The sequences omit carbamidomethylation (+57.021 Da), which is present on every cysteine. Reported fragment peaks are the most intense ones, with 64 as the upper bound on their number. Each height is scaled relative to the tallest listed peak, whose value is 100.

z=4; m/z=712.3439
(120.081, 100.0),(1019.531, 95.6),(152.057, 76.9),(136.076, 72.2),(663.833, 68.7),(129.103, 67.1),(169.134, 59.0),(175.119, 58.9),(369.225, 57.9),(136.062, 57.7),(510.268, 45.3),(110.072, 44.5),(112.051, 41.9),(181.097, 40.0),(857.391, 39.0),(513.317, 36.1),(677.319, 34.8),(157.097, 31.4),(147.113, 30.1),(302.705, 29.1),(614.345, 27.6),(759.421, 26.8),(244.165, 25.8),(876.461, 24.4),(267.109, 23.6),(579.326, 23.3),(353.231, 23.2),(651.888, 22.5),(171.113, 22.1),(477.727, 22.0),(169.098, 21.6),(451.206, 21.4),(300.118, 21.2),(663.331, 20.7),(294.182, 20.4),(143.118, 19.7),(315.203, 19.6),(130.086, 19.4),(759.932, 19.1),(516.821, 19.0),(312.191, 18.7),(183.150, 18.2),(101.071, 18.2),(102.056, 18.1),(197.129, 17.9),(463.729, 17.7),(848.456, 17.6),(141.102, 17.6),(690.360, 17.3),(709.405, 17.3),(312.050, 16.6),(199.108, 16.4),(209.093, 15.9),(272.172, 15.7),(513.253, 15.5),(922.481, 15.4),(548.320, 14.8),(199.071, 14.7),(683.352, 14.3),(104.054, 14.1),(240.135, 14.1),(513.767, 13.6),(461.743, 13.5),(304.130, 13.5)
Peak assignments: 175.119: y1 +R, 272.172: y2 +P, 369.225: y3 +P, 683.352: y6 +GQE, 922.481: y9 +PAA, 461.743: y9 2+, 1019.531: y10 +P, 510.268: y10 2+, 848.456: y16 2+, 451.206: b3 +IRT(ph), 353.231: b3-H3PO4, 579.326: b5-H3PO4, 857.391: b7-H3PO4, 477.727: b8-H3PO4 2+, 240.135: int PAA, 294.182: int PVP, 312.191: int PTL, 548.320: int PTLVH, 101.071: imm(Q), 102.056: imm(E), 110.072: imm(H)
Possible peptides: {"IRT(ph)PEPT(ph)PVPTLVHEPPAAGQEPPR": "90%"}
Precursor mass error: -3.5 ppm; Explained intensity: 32%; Bonds covered: 8 of 24; Protein match: PHD finger and BAH domain-containing protein (NCU07412, Q7S1G1); Organism: Neurospora crassa; Precursor neutral mass: 2845.346 Da; Residues the ladder does not order: I1-T3, P4-V9, P10-E15, P17-A19, G20-E22

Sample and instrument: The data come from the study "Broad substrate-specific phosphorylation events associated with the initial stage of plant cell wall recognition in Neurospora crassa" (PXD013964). The sample under study is from Neurospora crassa. Experimental condition: strain: FGSC 2489; genotype: wild type; medium: Vogel's salts, pre-grown on 2% sucrose; treatment: D-glucose; dose: 2 mM; time: 2 minute; extract: IMAC phosphopeptide enrichment. The peptides come from proteins digested with trypsin. MS instrument: Q Exactive.